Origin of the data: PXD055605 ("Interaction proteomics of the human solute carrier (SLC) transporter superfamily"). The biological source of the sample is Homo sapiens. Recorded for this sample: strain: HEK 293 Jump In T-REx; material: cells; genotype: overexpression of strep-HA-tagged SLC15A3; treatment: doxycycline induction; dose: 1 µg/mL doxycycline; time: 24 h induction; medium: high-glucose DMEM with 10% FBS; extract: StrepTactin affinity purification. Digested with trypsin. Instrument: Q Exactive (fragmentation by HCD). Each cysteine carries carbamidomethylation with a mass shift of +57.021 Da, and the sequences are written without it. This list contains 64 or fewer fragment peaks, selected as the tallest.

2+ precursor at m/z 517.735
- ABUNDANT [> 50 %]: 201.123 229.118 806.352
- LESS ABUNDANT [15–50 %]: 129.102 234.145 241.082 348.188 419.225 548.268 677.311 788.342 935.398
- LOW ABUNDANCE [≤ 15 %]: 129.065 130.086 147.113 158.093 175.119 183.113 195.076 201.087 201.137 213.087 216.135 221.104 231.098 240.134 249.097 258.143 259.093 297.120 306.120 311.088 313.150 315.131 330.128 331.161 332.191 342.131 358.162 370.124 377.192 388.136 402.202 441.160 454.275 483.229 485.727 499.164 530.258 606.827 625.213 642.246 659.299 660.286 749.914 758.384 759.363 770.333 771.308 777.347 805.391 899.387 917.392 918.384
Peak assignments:
129.102,y1-H2O
130.086,y1-NH3
147.113,y1
201.087,internal EA
201.123,a2
216.135,y2-H2O
229.118,b2
231.098,internal EE-CO
234.145,y2
241.082,internal EE-H2O
259.093,internal EE
297.120,internal EAN-H2O
315.131,internal EAN
330.128,internal EEA
331.161,y3-NH3
348.188,y3
358.162,b3
370.124,internal EEE-H2O
388.136,internal EEE
402.202,y4-NH3
419.225,y4
530.258,y5-H2O
548.268,y5
659.299,y6-H2O
660.286,y6-NH3
677.311,y6
788.342,y7-H2O
806.352,y7
917.392,y8-H2O
935.398,y8
Leading candidate: VEEEEANSK
P(correct): 0.99
PTMs: none; Formula: C41H67N11O20; Calculated mass: 1033.4564 Da; Explained intensity: 82%; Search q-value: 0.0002; Protein match: Transmembrane and coiled-coil domain-containing protein 3 (TMCO3, Q6UWJ1); Protein positions: 220-228; Organism: Homo sapiens; Precursor neutral mass: 1033.455 Da; Order not fixed by the main ion series: none